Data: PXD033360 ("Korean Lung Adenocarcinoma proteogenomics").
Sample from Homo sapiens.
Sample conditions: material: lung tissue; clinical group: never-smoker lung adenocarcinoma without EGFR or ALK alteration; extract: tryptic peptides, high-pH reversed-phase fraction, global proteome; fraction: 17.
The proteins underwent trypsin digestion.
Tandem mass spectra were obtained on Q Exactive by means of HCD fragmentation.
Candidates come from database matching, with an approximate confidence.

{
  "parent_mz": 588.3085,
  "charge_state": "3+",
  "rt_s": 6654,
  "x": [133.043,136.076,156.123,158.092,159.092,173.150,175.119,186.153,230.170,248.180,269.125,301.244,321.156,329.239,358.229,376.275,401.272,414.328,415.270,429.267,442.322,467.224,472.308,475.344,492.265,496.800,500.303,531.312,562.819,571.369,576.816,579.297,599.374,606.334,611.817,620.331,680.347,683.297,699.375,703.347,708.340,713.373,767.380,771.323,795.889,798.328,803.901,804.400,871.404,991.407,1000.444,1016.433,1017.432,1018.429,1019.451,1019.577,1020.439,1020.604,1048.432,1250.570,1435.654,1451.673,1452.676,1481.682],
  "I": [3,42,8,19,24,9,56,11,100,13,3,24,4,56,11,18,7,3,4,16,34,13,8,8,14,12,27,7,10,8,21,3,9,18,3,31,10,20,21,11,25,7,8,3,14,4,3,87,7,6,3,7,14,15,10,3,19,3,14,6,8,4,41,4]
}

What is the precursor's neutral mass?
Mass (neutral) 1761.904 Da, computed as (m/z − 1.00728) × 3.

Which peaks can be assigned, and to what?
y1 at 175.119; y5 at 771.323; y7 at 991.407; y8 at 1048.432; y9²⁺ at 703.347; b1 at 358.229; b4²⁺ at 415.270; b5²⁺ at 496.800; b6²⁺ at 576.816; b7²⁺ at 620.331; b8²⁺ at 713.373; y1-NH3 at 158.092; y2-NH3 at 321.156; b7-NH3²⁺ at 611.817; int K[TMT6plex]GG at 472.308; immonium C(cam) at 133.043; immonium Y at 136.076; immonium W at 159.092; cleaved tag at 230.170

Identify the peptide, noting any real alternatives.
[TMT6plex]-QK[TMT6plex]GGYC[Carbamidomethyl]SWYR (firm, 99%)

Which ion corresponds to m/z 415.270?
m/z 415.270 corresponds to b4²⁺, i.e. the first 4 residues (QKGG), charge 2+.

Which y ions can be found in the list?
y1, y5, y7, y8 and y9.